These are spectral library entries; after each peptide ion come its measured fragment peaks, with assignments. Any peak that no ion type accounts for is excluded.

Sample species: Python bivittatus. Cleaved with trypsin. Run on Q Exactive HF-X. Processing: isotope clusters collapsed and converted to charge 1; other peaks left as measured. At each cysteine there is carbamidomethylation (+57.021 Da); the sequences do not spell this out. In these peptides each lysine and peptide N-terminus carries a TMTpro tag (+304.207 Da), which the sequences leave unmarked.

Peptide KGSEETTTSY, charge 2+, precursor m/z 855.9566
(182.081, 7) "y1+", (269.113, 10) "y2+", (305.214, 6) "cleaved tag", (737.516, 15) "b1+"
(982.616, 5) "a4+", (1010.612, 19) "b4+", (1111.660, 9) "a5+", (1139.655, 42) "b5+"
(1212.707, 10) "a6+", (1222.691, 7) "b6-H2O+", (1240.702, 44) "b6+", (1313.754, 14) "a7+"
(1323.739, 25) "b7-H2O+", (1341.749, 42) "b7+", (1414.802, 11) "a8+", (1424.786, 33) "b8-H2O+"
(1442.797, 34) "b8+", (1501.834, 9) "a9+", (1511.818, 21) "b9-H2O+", (1529.829, 16) "b9+"
(1710.898, 100) "p+"
Assignment confidence: 99%

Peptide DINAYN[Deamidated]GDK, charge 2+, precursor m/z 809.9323
(305.214, 12) "cleaved tag", (420.241, 36) "b1+", (451.320, 29) "y1+", (462.232, 1) "int(INAY)"
(505.331, 4) "a2+", (533.326, 11) "b2+", (566.348, 4) "y2+", (619.373, 2) "a3+"
(623.368, 48) "y3+", (647.368, 15) "b3+", (690.411, 5) "a4+", (718.406, 22) "b4+"
(720.386, 2) "y4-H2O+", (721.369, 2) "y4-NH3+", (738.395, 28) "y4+", (853.473, 7) "a5+"
(881.469, 20) "b5+", (883.455, 1) "y5-H2O+", (901.459, 11) "y5+", (972.496, 7) "y6+"
(979.471, 2) "b6-NH3+", (996.496, 33) "b6+", (1053.516, 3) "b7+", (1069.517, 2) "y7-NH3+"
(1086.539, 8) "y7+", (1168.544, 13) "b8+", (1199.623, 7) "y8+", (1618.856, 100) "p+"
Assignment confidence: 99%

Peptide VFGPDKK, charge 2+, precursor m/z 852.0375
(305.214, 11) "cleaved tag", (376.288, 10) "a1+", (404.283, 26) "b1+", (451.320, 7) "y1+"
(523.356, 2) "a2+", (551.351, 9) "b2+", (608.372, 4) "b3+", (820.451, 10) "b5+"
(883.622, 21) "y2+", (1095.702, 9) "y4+", (1152.723, 14) "y5+", (1252.755, 4) "b6+"
(1299.791, 20) "y6+", (1703.066, 100) "p+"
Assignment confidence: 95%